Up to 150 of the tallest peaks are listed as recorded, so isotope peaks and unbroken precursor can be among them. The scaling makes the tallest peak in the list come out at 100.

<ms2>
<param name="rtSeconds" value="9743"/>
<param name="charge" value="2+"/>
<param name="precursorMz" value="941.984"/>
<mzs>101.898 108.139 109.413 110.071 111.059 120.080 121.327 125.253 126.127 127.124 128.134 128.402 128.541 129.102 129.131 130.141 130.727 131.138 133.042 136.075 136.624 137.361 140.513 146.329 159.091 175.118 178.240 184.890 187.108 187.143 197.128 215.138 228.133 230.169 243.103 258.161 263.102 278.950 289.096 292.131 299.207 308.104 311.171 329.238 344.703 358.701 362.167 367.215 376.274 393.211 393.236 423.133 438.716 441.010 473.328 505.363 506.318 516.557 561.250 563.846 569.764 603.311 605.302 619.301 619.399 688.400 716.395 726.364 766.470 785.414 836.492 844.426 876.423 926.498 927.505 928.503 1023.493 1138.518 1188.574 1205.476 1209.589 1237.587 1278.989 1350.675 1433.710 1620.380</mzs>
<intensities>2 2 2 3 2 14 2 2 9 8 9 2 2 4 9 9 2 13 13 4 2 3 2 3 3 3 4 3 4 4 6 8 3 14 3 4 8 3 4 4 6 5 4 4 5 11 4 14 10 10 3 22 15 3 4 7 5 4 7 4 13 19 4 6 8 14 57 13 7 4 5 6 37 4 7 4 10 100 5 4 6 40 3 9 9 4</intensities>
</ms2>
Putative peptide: [+229.1629]-VC[+57.0215]NIC[+57.0215]FDVLTLGGVS 0.99
Mods: a TMT 6/10/11-plex tag on the N-terminus, carbamidomethylation on C2 and carbamidomethylation on C5
Elemental formula: C79[13C]4H136N19[15N]O25S2
Bonds covered: 8 of 14
Source protein: Ankyrin repeat and FYVE domain containing 1 (ANKFY1, A0ABI7XGR6)
Protein's organism: Felis catus
Observed mass: 1881.953 Da
Assigned peaks: b1 (329.238), b3 (603.311), b4 (716.395), b5 (876.423), b6 (1023.493), b7 (1138.518), b8 (1237.587), b9 (1350.675), y2-18 (187.108), b10-18 (1433.710), a4 (688.400), a8 (1209.589), int(LT-28) (187.143), int(LT-18) (197.128), int(LT) (215.138), int(NI) (228.133), int(FD) (263.102), int(C[+57.0215]F) (308.104), int(FDV) (362.167), int(C[+57.0215]FD) (423.133), imm(F) (120.080), imm(C(cam)) (133.042), whole tag (230.169), tag reporter (126.127), tag reporter (127.124), tag reporter (128.134), tag reporter (129.131), tag reporter (130.141), tag reporter (131.138)

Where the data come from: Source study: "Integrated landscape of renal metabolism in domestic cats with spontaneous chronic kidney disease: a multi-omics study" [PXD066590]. The sample comes from Felis catus. Experimental condition: material: kidney cortex. The proteins underwent trypsin digestion. The peptides were measured on Orbitrap Fusion Lumos.